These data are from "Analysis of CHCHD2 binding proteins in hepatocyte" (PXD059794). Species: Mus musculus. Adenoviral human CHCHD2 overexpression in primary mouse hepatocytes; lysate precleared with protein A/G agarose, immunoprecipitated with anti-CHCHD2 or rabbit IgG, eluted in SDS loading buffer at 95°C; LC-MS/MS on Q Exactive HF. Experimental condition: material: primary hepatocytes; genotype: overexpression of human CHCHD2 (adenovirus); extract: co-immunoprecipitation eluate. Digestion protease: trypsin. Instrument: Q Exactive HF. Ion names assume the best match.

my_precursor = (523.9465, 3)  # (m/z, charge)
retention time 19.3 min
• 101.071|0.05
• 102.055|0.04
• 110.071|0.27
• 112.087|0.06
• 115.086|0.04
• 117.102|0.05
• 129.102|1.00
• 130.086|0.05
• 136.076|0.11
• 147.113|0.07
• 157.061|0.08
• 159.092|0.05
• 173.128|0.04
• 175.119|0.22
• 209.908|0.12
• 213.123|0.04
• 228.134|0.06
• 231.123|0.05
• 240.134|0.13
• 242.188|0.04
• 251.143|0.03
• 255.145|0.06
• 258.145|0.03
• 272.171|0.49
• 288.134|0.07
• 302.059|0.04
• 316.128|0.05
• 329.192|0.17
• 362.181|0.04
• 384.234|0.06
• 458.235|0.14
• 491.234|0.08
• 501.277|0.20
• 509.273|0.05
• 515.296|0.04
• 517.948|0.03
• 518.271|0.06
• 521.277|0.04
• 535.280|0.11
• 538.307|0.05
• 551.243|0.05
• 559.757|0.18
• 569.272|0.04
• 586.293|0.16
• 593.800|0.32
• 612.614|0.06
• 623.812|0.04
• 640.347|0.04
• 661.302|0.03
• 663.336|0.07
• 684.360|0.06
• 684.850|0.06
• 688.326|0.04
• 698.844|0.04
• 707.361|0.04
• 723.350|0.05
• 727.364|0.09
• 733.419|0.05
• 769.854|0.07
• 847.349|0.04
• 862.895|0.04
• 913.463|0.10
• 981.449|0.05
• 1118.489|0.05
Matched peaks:
| m/z | ion |
|---|---|
| 175.12 | y1 |
| 501.28 | y5 |
| 251.14 | y5^2 |
| 329.19 | y6^2 |
| 593.80 | y11^2 |
| 228.13 | b2 |
| 384.23 | b3 |
| 538.31 | b5 |
| 535.28 | b9^2 |
| 640.35 | y6-17 |
| 663.34 | y12-17^2 |
| 727.36 | y13-17^2 |
| 521.28 | b5-17 |
| 518.27 | p-17^3 |
| 101.07 | imm Q |
| 112.09 | imm R-17 |
| 136.08 | imm Y |
Leading candidate: VQRPGPYDRPGTAR [probable, 90%]
Elemental formula: C67H108N24O20; Matched intensity: 28%; Cleavages seen: 6 of 13; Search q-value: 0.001; Protein match: Heterogeneous nuclear ribonucleoprotein F (Hnrnpf, Q9Z2X1); Location: 204-217; Protein's organism: Mus musculus; Neutral mass: 1568.818 Da